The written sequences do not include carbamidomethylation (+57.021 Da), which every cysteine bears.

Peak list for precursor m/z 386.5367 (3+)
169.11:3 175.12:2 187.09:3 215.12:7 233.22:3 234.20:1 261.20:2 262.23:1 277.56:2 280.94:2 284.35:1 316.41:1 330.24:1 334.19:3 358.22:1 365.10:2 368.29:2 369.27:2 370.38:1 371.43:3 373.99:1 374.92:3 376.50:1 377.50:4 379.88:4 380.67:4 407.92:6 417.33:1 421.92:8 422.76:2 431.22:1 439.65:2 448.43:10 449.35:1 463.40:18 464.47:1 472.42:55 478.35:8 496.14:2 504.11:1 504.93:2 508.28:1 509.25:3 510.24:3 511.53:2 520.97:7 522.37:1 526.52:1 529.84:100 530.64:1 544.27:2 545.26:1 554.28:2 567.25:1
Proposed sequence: VDEFIHLER [very strong]
Modified residues: none | Precursor mass error: +0.5 ppm | Bonds covered: 6 of 8 | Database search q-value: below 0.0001 | Precursor neutral mass: 1156.588 Da | Order not fixed by the main ion series: I5-H6, L7-E8
Matched peaks: 175.12 y_1 | 187.09 a_2 | 215.12 b_2 | 334.19 y_5++ | 371.43 b_6++ | 407.92 y_6++ | 463.40 y_7-H2O++ | 472.42 y_7++ | 529.84 y_8++

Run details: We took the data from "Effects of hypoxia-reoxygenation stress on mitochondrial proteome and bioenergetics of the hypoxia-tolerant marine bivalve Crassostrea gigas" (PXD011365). Sample origin: Magallana gigas. Recorded for this sample: material: gill mitochondria; extract: phosphoprotein-enriched mitochondrial proteins. Digestion of the proteins employed trypsin. Fragments were measured at unit resolution, so match them within 0.5 m/z.